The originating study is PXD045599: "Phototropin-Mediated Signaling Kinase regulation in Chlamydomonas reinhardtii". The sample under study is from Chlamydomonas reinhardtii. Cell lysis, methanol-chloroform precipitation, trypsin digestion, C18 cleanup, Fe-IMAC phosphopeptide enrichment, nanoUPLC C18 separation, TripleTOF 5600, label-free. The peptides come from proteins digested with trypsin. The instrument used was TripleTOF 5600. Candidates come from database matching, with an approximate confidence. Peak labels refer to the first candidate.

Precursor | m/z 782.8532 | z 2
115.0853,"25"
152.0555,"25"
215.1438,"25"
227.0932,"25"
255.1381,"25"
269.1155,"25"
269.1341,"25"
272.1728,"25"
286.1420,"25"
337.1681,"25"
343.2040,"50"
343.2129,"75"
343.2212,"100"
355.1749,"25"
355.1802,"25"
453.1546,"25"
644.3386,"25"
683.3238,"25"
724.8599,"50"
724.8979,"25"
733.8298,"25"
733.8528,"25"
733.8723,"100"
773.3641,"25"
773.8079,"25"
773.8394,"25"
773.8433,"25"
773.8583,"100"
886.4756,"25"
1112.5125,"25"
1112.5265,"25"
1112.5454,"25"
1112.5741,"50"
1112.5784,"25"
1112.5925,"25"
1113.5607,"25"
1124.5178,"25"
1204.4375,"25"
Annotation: y2+ 272.1728; y3+ 343.2129; y6+ 773.3641; y9+ 1112.5454; b3+ 453.1546; b3-H3PO4+ 355.1749; b9-H3PO4+ 1124.5178; precursor-H3PO4++ 733.8528; precursor-H2O++ 773.8394
Leading candidate: ERS(+79.97)PELEWDAPR (prob. 90%)
Chemical formula: C64H98N19O25P
Calculated monoisotopic mass: 1563.6719 Da
Error: +12.7 ppm
Backbone bonds with an ion: 4 of 11
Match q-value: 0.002
Protein: RRM domain-containing protein (CHLRE_13g573650v5, A0A2K3CZX1)
Protein positions: 283-294
Measured neutral mass: 1563.692 Da
Residues the ladder does not order: E1-S3, P4-L6, E7-D9, P11-R12